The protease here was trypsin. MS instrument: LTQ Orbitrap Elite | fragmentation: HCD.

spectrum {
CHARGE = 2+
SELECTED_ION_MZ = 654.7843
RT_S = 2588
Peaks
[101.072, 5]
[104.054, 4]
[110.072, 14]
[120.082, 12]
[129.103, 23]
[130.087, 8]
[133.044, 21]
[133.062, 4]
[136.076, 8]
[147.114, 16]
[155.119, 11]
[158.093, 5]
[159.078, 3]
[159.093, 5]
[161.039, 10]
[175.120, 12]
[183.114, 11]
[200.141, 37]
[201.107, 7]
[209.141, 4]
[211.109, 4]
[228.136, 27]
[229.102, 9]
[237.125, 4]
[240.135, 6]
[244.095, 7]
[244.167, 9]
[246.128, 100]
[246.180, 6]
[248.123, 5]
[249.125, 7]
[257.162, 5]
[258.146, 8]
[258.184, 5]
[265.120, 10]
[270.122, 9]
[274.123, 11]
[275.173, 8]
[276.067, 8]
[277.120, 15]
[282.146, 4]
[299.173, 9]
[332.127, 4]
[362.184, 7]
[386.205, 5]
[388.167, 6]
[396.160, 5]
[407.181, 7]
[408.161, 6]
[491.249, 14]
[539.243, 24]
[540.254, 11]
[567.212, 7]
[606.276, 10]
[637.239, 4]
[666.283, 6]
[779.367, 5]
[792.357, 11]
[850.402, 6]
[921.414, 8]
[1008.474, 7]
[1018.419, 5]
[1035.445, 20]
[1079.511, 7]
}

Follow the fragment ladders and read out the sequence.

The precursor's neutral mass is 1307.554 Da, given m/z 654.7843 and charge 2+.

y series, reading in from the C-terminus, initial value water plus a proton (19.018):
y1 147.114: +128.096 = K
y2 275.173: +128.059 = Q
y4 491.249: +216.076 = a gap consistent with D + T, or E + S
y5 606.276: +115.027 = D
y6 792.357: +186.081 = W
y8 1035.445: +243.088 = a gap consistent with D + Q, or E + N, or G + W
Final y -> MH+: 273.12 = a gap consistent with C(+57.02) + L/I, or S + W

Stepping through the b ions from the N-terminus, beginning from a proton (1.007):
b2 274.123: +273.116 = a gap consistent with C(+57.02) + L/I, or S + W
b3 388.167: +114.044 = N

Across the two ladders, b 388.167 to the complement of y 792.357: 129.04 = E

Result: [273.116 Da]NEWD[216.076 Da]QK, incomplete where a mass is shown.

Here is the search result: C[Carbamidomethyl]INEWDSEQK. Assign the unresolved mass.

273.116 Da is C[Carbamidomethyl]I, whose residues add up to 273.115.
216.076 Da is SE, whose residues add up to 216.075.
The whole peptide comes to 1307.545 Da, against 1307.554 measured.

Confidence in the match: high
Peak annotations:
101.072  Q immonium
129.103  y1-18
130.087  y1-17
133.044  a1
147.114  y1
159.093  W immonium
246.128  a2
257.162  y2-18
258.146  y2-17
274.123  b2
275.173  y2
386.205  y3-18
388.167  b3
491.249  y4
606.276  y5
792.357  y6
1018.419  y8-17
1035.445  y8
Probable second peptide in the scan: NLASAALVC[Carbamidomethyl]HHN [z=2] - y1 133.062, b2 228.136, y2 270.122, b3 299.173, y3 407.181, y4 567.212, y5 666.283, y6 779.367, y7 850.402, y9 1008.474, y10 1079.511